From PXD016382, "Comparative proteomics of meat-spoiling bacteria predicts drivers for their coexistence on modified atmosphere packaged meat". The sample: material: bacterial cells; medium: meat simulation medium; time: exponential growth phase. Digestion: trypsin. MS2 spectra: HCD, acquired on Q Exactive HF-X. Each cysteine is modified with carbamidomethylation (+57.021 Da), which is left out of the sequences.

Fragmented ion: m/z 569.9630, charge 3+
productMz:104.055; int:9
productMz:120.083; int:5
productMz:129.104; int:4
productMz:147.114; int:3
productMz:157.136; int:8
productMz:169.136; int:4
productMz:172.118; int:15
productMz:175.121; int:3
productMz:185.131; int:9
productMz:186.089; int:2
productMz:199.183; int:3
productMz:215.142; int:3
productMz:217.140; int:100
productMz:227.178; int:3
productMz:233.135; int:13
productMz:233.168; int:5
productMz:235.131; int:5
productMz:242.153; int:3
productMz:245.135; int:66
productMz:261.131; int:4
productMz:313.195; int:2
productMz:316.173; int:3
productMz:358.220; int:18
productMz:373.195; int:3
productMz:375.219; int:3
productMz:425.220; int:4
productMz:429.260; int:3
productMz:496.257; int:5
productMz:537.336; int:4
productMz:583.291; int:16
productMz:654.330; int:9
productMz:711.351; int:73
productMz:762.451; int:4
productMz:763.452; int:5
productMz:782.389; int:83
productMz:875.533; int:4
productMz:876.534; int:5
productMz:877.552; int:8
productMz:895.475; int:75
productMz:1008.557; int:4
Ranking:
1) ANELKELSTAEM(+15.99)VEK - tentative
Neutral mass: 1706.867 Da
Ion assignments: 147.114 is y_1+ +K | 375.219 is y_3+ +VE | 186.089 is b_2+ +AN | 104.055 is imm(M)